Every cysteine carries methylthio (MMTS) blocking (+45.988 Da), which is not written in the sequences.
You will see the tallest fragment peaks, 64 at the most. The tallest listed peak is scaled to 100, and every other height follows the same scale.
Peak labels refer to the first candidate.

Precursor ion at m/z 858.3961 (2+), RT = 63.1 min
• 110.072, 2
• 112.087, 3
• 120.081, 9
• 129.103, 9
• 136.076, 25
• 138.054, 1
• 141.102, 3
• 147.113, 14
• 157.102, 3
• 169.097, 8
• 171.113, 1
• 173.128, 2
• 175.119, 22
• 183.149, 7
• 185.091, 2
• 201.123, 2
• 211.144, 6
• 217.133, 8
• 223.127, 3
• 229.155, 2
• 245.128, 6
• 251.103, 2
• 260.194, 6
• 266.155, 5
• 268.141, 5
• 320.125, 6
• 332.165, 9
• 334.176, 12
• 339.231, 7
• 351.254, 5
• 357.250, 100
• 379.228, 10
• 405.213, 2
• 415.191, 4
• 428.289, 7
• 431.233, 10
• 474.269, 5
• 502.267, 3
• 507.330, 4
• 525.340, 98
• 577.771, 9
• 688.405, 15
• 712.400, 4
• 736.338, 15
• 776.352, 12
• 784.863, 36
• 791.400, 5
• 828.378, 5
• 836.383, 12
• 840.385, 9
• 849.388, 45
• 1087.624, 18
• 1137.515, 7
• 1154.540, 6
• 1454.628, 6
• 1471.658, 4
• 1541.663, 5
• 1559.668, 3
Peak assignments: 175.12 is y1, 791.40 is y6, 1154.54 is y9, 577.77 is y9(2+), 1471.66 is y12, 736.34 is y12(2+), 784.86 is y13(2+), 245.13 is b2, 332.17 is b3, 1541.66 is b13, 1137.52 is y9-NH3, 1454.63 is y12-NH3, 776.35 is y13-NH3(2+), 415.19 is b4-H2O, 217.13 is a2, 849.39 is parent-H2O(2+), 112.09 is immonium R-NH3, 120.08 is immonium F
Match: FPSTESFETEETRR - 0.90
Molecular formula: C73H110N20O28
Calculated mass: 1714.7798 Da
Precursor mass error: -1.3 ppm
Cleavages seen: 6 of 13
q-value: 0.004
Measured neutral mass: 1714.778 Da
Order taken from the database: T4-E5, S6-E8, T9-R13

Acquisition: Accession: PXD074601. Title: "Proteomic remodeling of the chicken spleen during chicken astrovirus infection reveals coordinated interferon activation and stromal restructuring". The specimen is from Gallus gallus. Recorded for this sample: strain: specific-pathogen-free White Leghorn; material: spleen; time: 4 days post-infection. Proteins were cut into peptides with trypsin. Measured on Q Exactive.